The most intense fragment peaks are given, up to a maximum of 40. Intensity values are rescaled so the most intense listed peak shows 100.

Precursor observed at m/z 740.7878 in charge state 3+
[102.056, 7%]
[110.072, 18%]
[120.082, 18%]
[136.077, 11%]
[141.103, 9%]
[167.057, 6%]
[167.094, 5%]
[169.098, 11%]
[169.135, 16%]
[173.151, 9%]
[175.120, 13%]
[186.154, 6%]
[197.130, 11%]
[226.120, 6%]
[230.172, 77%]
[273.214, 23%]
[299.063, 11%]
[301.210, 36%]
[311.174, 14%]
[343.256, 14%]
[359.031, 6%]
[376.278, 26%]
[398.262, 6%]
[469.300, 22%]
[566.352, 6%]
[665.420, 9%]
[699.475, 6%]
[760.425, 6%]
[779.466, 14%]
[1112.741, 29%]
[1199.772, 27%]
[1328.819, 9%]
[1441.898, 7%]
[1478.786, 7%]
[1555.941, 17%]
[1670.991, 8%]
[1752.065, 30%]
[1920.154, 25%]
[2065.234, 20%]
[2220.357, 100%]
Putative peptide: [TMT6plex]-APAPVNLESPVTVALRK[TMT6plex] - 0.99
Modifications: a TMT 6/10/11-plex tag on the N-terminus and a TMT 6/10/11-plex tag on K17 | Elemental formula: C95[13C]8H176N24[15N]2O27 | Precursor mass error: +0.4 ppm | Bond coverage: 10 of 16 | Taxon: Cupriavidus necator | Precursor neutral mass: 2219.342 Da | Stretches of unproven order: P10-R16
Labelled peaks:
[102.056, 7%] <imm(E)>
[110.072, 18%] <?>
[120.082, 18%] <?>
[136.077, 11%] <?>
[141.103, 9%] <internal-PA-CO>
[167.057, 6%] <?>
[167.094, 5%] <?>
[169.098, 11%] <internal-PA>
[169.135, 16%] <internal-PV-CO>
[173.151, 9%] <?>
[175.120, 13%] <?>
[186.154, 6%] <?>
[197.130, 11%] <internal-PV>
[226.120, 6%] <?>
[230.172, 77%] <whole tag>
[273.214, 23%] <a1>
[299.063, 11%] <?>
[301.210, 36%] <b1>
[311.174, 14%] <internal-PVN>
[343.256, 14%] <?>
[359.031, 6%] <?>
[376.278, 26%] <y1>
[398.262, 6%] <b2>
[469.300, 22%] <b3>
[566.352, 6%] <b4>
[665.420, 9%] <b5>
[699.475, 6%] <y4-NH3>
[760.425, 6%] <?>
[779.466, 14%] <b6>
[1112.741, 29%] <y8>
[1199.772, 27%] <y9>
[1328.819, 9%] <y10>
[1441.898, 7%] <y11>
[1478.786, 7%] <?>
[1555.941, 17%] <y12>
[1670.991, 8%] <?>
[1752.065, 30%] <y14>
[1920.154, 25%] <y16>
[2065.234, 20%] <?>
[2220.357, 100%] <precursor>

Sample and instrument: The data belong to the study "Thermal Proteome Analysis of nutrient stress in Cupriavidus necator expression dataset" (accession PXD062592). Sample organism: Cupriavidus necator H16. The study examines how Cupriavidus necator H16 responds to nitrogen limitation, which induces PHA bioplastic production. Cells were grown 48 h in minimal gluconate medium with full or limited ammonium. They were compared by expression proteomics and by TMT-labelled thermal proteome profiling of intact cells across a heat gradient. The sample: strain: H16; material: cells. The digesting enzyme was trypsin. The spectra were recorded on Q Exactive. The peak lists were processed by MaxQuant, which moves fragments of known charge to their 1+ m/z.